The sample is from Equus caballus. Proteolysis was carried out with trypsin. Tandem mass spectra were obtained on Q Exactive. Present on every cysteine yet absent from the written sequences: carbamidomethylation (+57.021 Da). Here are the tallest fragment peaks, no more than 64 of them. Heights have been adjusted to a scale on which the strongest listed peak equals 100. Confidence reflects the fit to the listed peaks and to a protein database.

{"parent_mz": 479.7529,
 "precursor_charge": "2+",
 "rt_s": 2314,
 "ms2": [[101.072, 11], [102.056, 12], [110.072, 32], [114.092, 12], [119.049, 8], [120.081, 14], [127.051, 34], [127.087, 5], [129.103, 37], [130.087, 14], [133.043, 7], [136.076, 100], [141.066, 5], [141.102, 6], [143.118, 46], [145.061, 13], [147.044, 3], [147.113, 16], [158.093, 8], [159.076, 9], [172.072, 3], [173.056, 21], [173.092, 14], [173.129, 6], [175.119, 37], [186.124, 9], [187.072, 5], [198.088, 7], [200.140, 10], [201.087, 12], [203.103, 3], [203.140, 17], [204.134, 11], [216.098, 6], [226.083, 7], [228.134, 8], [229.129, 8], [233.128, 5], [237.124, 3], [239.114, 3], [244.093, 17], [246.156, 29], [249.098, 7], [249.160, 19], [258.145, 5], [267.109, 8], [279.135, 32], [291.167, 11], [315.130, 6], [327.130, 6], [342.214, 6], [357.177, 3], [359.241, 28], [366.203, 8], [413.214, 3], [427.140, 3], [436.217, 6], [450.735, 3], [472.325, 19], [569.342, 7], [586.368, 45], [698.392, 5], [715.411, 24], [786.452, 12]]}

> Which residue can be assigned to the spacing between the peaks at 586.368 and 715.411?
Gap: 129.043 | Match: glutamate (E) | Residue mass: 129.043

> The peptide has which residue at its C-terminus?
Residue: arginine (R).

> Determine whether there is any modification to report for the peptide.
Nope.

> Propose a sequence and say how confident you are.
GDAENLLAR (99%)

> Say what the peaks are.
imm E	102.06
a(2)	145.06
y(1)-NH3	158.09
b(2)	173.06
y(1)	175.12
a(3)	216.10
b(3)-H2O	226.08
y(2)-NH3	229.13
b(3)	244.09
y(2)	246.16
int. AEN	315.13
y(3)-NH3	342.21
int. ENL	357.18
y(3)	359.24
y(4)	472.33
y(5)-NH3	569.34
y(5)	586.37
y(6)	715.41
y(7)	786.45

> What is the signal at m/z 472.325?
m/z 472.325 is y(4): the last 4 residues (LLAR), charge 1+.

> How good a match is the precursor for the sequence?
A theoretical m/z of 479.7513 puts the error at +3.4 ppm.

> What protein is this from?
Dickkopf-related protein 3 (DKK3, F6WE78), residues 412 to 420.